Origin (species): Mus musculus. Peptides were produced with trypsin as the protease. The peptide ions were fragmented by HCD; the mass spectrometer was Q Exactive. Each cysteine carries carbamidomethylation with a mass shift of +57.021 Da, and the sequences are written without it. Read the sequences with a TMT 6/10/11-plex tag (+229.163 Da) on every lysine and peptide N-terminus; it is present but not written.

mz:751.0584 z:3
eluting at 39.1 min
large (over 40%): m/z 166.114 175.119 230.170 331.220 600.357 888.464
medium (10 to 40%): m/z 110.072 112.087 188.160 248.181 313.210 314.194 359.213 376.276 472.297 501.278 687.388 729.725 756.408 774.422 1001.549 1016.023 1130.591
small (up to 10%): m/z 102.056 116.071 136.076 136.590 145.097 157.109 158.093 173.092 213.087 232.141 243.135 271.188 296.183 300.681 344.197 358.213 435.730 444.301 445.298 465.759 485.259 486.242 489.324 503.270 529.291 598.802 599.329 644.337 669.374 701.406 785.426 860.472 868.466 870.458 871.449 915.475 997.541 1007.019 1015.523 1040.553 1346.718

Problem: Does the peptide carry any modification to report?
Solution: Yes, the peptide has oxidation on M11.

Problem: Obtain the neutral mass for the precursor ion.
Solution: By the relation M = (m/z − 1.00728) × 3, M is 2250.153 Da.

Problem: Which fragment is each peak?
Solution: 102.06 = immonium E, 112.09 = immonium R-NH3, 145.10 = internal TA-CO, 157.11 = y1-H2O, 158.09 = y1-NH3, 166.11 = y2++, 173.09 = internal TA, 175.12 = y1, 230.17 = cleaved tag, 243.14 = y4-H2O++, 313.21 = y2-H2O, 314.19 = y2-NH3, 331.22 = y2, 358.21 = y6++, 359.21 = b1, 444.30 = a2, 472.30 = b2, 485.26 = y4-H2O, 486.24 = y4-NH3, 503.27 = y4, 599.33 = y5-NH3, 600.36 = b3, 669.37 = b4-H2O, 687.39 = b4, 729.73 = p-CH4SO+++, 756.41 = b5-H2O, 774.42 = b5, 785.43 = y7-NH3, 860.47 = a6, 870.46 = b6-H2O, 888.46 = b6, 1001.55 = b7, 1130.59 = b8

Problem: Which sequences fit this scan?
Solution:
1. EIQSSNLETAM(ox)SVIGDRR | 0.99

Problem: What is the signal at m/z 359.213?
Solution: You are looking at b1 at m/z 359.213, which corresponds to the first residue (E), charge 1+.

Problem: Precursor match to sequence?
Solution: The theoretical m/z is 751.0565, which gives an error of +2.5 ppm.

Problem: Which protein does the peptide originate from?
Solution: Huntingtin-interacting protein K (Hypk, Q9CR41), residues 46 to 63.

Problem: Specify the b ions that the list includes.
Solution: b1, b2, b3, b4, b5, b6, b7 and b8.